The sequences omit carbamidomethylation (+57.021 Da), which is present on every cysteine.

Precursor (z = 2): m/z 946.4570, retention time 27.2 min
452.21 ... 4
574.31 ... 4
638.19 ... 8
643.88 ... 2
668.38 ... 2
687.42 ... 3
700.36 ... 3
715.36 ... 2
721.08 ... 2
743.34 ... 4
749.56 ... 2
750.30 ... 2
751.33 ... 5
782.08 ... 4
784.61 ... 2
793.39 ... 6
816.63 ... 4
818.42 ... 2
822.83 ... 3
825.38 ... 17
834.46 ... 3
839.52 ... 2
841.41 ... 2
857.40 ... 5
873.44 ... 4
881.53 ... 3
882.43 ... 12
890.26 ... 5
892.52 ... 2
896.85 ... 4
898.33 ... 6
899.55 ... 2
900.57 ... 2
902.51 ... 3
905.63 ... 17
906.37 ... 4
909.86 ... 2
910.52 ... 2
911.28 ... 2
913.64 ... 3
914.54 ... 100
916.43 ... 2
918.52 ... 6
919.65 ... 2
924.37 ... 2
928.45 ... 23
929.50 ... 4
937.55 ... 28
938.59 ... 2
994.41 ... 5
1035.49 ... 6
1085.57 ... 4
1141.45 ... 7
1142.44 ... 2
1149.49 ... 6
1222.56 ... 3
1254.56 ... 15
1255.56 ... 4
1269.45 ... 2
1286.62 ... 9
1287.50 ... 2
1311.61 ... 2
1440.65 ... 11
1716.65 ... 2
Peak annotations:
452.21	y(4)
638.19	y(6)
751.33	y(7)
898.33	y(8)
1035.49	y(9)
1149.49	y(10)
1286.62	y(11)
700.36	y(12)++
825.38	y(14)++
743.34	b(6)
857.40	b(7)
994.41	b(8)
1141.45	b(9)
1254.56	b(10)
1311.61	b(11)
1440.65	b(12)
937.55	prec-H2O++
1142.44	b(9) isotope
1255.56	b(10) isotope
1287.50	y(11) isotope
Call: IESYLHNHFIGEGM[Oxidation]TK
Confidence: 99%
Precursor mass error: +3.2 ppm
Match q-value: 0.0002
Observed mass: 1890.899 Da

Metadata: The sample: run type: standard; material: synthetic tryptic peptide pool. Mass spectrometer: Orbitrap Fusion ETD. Fragmentation method: CID. Fragment masses are of low resolution, good to about 0.5 m/z. Origin: chemical peptide synthesis.